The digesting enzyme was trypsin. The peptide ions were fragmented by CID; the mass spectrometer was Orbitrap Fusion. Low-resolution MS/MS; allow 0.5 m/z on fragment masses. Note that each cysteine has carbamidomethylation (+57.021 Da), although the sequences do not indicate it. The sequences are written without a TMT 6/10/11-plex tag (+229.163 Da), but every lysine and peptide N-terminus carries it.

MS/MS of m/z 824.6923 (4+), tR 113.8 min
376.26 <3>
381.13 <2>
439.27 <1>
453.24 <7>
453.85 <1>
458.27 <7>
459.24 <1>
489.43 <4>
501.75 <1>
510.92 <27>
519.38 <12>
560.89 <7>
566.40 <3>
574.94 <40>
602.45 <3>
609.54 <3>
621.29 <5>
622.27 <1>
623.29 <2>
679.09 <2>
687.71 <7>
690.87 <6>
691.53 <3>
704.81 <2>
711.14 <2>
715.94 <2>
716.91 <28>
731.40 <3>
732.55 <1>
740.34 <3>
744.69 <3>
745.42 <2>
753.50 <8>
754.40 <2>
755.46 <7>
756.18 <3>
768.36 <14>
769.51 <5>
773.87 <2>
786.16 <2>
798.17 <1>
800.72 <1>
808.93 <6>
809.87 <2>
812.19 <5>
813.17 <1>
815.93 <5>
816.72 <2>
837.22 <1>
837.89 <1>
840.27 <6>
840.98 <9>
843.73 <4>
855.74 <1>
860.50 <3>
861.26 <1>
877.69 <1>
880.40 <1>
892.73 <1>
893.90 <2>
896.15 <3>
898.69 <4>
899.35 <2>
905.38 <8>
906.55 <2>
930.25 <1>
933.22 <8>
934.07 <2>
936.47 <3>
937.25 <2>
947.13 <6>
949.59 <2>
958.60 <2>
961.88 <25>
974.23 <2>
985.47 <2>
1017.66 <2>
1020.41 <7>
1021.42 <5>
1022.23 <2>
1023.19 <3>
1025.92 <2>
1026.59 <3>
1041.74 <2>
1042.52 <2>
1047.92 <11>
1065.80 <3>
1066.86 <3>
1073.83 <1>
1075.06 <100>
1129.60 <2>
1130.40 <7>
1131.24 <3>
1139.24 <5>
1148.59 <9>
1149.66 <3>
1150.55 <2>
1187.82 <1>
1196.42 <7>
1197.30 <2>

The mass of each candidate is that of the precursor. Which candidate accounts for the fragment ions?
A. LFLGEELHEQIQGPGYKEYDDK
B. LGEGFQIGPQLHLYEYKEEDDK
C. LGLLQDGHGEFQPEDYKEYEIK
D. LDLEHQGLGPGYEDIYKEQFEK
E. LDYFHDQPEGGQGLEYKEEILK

E. The counts of b and y ions that match are 8 for A, 8 for B, 14 for C, 11 for D and 44 for E.

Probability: 0.99
Peaks accounted for:
376.26 y1
458.27 b2
459.24 b2 isotope
489.43 y2
510.92 b6^2
574.94 b7^2
602.45 y3
621.29 b3
622.27 b3 isotope
731.40 y4
732.55 y4 isotope
753.50 y16-H2O^3
768.36 b4
769.51 b4 isotope
808.93 b12^2
840.98 y10^2
860.50 y5
905.38 b5
906.55 b5 isotope
933.22 y12^2
961.88 y13^2
1020.41 b6
1021.42 b6 isotope
1075.06 y15^2
1148.59 b7
1149.66 b7 isotope